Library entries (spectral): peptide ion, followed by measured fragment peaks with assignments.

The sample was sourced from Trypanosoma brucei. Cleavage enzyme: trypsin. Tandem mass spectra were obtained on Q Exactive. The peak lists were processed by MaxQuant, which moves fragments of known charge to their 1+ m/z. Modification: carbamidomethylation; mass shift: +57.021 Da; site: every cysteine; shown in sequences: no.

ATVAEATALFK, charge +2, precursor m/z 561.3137
[101.07, 13];
[102.06, 14] (immonium E);
[104.05, 20];
[110.07, 15];
[120.08, 25] (immonium F);
[129.10, 33] (y1-H2O);
[130.09, 12] (y1-NH3);
[136.08, 28];
[143.12, 12] (internal-VA-CO);
[145.10, 20] (a2);
[147.11, 24] (y1);
[155.08, 13] (b2-H2O);
[159.09, 15];
[169.13, 13];
[171.11, 15] (internal-VA);
[173.09, 27] (b2);
[173.13, 25] (internal-TV-CO);
[175.12, 13];
[201.12, 16] (internal-TV);
[254.15, 44] (b3-H2O);
[272.16, 12] (b3);
[294.18, 15] (y2);
[297.16, 14];
[310.18, 28];
[346.15, 16];
[425.20, 13];
[455.30, 15];
[496.24, 23];
[554.36, 12];
[555.32, 13];
[609.33, 14];
[650.39, 28] (y6);
[696.36, 45];
[729.39, 39];
[775.42, 15];
[779.43, 50] (y7);
[850.47, 100] (y8);
[855.46, 14];
[925.51, 30];
[949.53, 35] (y9)
Assignment confidence: 0.99